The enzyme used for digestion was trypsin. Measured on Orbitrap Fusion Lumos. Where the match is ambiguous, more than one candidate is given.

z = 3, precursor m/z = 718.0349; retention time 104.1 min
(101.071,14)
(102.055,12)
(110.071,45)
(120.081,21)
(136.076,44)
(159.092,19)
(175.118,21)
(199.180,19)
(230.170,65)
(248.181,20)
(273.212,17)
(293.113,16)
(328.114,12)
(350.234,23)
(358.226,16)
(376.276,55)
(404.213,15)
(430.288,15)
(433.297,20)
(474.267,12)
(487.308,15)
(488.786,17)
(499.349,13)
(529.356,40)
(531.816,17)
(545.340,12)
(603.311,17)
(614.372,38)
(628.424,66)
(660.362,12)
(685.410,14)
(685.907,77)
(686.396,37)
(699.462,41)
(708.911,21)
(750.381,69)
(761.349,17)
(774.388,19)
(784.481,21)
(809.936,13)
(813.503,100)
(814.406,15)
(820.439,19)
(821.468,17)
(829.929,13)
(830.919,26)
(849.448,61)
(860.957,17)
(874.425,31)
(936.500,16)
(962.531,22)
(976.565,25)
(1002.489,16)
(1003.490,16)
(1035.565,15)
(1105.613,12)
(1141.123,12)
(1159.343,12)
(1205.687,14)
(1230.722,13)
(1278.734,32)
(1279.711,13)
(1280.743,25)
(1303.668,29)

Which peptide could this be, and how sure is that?
TSSAREELQSTLVFEEIGR (confident, 99%)

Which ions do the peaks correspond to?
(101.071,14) immonium Q
(102.055,12) immonium E
(110.071,45) ?
(120.081,21) immonium F
(136.076,44) ?
(159.092,19) ?
(175.118,21) y1
(199.180,19) ?
(230.170,65) ?
(248.181,20) ?
(273.212,17) ?
(293.113,16) ?
(328.114,12) ?
(350.234,23) ?
(358.226,16) ?
(376.276,55) ?
(404.213,15) ?
(430.288,15) ?
(433.297,20) ?
(474.267,12) y4
(487.308,15) ?
(488.786,17) ?
(499.349,13) ?
(529.356,40) ?
(531.816,17) ?
(545.340,12) ?
(603.311,17) y5
(614.372,38) ?
(628.424,66) ?
(660.362,12) ?
(685.410,14) ?
(685.907,77) ?
(686.396,37) ?
(699.462,41) ?
(708.911,21) ?
(750.381,69) y6
(761.349,17) b7
(774.388,19) ?
(784.481,21) ?
(809.936,13) ?
(813.503,100) ?
(814.406,15) ?
(820.439,19) ?
(821.468,17) ?
(829.929,13) ?
(830.919,26) b15-H2O^2
(849.448,61) y7
(860.957,17) ?
(874.425,31) b8
(936.500,16) ?
(962.531,22) y8
(976.565,25) ?
(1002.489,16) b9
(1003.490,16) b9 13C
(1035.565,15) ?
(1105.613,12) ?
(1141.123,12) ?
(1159.343,12) ?
(1205.687,14) ?
(1230.722,13) ?
(1278.734,32) ?
(1279.711,13) ?
(1280.743,25) ?
(1303.668,29) b12

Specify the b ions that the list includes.
b7, b8, b9 and b12.

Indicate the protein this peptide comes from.
Hydroxysteroid 17-beta dehydrogenase 4 (HSD17B4, A0ABI7YI61), residues 644 to 662.

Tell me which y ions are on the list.
y1, y4, y5, y6, y7 and y8.